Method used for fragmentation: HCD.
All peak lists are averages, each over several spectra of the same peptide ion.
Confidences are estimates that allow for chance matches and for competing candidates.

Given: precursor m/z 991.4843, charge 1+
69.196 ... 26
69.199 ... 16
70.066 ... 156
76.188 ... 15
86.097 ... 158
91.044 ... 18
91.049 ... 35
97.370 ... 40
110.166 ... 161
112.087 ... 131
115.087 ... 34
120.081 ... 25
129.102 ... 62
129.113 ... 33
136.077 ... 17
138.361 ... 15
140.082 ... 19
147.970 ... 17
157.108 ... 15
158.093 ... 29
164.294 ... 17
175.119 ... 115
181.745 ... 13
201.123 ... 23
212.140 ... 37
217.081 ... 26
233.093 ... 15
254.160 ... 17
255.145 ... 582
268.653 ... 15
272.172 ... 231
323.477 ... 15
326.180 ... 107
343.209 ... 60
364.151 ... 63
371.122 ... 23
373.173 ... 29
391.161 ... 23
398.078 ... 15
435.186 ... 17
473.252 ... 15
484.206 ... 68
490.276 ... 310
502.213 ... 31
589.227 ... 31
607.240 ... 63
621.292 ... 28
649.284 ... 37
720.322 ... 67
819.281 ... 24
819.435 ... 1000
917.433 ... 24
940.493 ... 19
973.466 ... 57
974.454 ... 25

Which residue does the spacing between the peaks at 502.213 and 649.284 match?
The distance between the peaks is 147.071, which fits the residue mass of phenylalanine (F), 147.068.

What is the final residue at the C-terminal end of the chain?
Arginine, written R.

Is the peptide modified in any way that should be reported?
No modification to report.

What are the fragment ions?
70.066: imm(P) | 86.097: imm(L/I) | 112.087: imm(R-NH3) | 120.081: imm(F) | 129.113: imm(R) | 157.108: y1-H2O | 175.119: y1 | 201.123: int. IS | 217.081: int. SE | 254.160: y2-H2O | 272.172: y2 | 343.209: y3 | 364.151: int. SEF | 373.173: b4 | 435.186: int. SEFA | 473.252: y4-NH3 | 484.206: b5-H2O | 490.276: y4 | 502.213: b5 | 621.292: a6 | 649.284: b6 | 720.322: b7 | 819.435: y7 | 917.433: y8-NH3 | 973.466: parent-H2O | 974.454: parent-NH3

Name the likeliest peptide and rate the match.
GDISEFAPR (prob. 99%)

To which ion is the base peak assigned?
The signal at m/z 819.435 corresponds to y7, namely the last 7 residues (ISEFAPR), charge 1+.

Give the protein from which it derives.
Polyribonucleotide nucleotidyltransferase (pnp, P05055), residues 546 to 554.